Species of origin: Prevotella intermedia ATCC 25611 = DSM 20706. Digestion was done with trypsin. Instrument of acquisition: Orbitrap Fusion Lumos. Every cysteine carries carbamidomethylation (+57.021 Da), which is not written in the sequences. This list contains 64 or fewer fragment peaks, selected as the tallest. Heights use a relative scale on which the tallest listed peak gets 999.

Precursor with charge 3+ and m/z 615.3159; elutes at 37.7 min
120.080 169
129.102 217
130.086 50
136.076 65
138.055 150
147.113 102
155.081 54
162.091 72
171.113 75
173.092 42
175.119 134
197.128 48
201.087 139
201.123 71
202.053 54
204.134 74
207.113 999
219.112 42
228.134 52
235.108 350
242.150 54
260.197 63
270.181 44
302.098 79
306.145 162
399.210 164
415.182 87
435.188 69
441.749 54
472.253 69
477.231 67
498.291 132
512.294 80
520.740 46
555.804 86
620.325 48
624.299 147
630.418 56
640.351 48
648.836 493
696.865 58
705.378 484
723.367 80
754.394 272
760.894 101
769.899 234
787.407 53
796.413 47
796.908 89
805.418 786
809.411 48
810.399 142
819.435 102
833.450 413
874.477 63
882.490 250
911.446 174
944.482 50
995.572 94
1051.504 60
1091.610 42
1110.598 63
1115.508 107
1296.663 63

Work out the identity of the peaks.
120.08 -> Imm-F; 171.11 -> internal-LG; 173.09 -> internal-AE-CO; 175.12 -> y1+; 201.09 -> internal-AE; 201.12 -> internal-IS; 207.11 -> a2+; 219.11 -> internal-FA; 235.11 -> b2+; 242.15 -> internal-QI; 302.10 -> internal-GED; 306.15 -> b3+; 399.21 -> y3+; 415.18 -> internal-LGED; 435.19 -> b4+; 441.75 -> y7++; 498.29 -> y8++; 512.29 -> y4+; 555.80 -> y9++; 620.33 -> y10++; 640.35 -> y5+; 648.84 -> y11++; 696.87 -> y12-NH3++; 705.38 -> y12++; 723.37 -> b13++; 754.39 -> y6+; 760.89 -> y13-H2O++; 769.90 -> y13++; 796.41 -> y14-H2O++; 796.91 -> y14-NH3++; 805.42 -> y14++; 882.49 -> y7+; 995.57 -> y8+; 1110.60 -> y9+; 1296.66 -> y11+

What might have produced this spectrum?
SFAELGEDIKNQISHR
Confidence: 99%
Close rivals: none

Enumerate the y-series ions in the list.
y1, y3, y4, y5, y6, y7, y8, y9, y10, y11, y12, y13 and y14.

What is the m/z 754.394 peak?
Assignment for m/z 754.394: y6+, i.e. the last 6 residues (NQISHR), charge 1+.

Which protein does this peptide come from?
dITP/XTP pyrophosphatase (CTI18_02915, A0A2G8IA84), residues 163 to 178 (not unique: other genes encoding it, 10).

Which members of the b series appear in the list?
b2, b3, b4 and b13.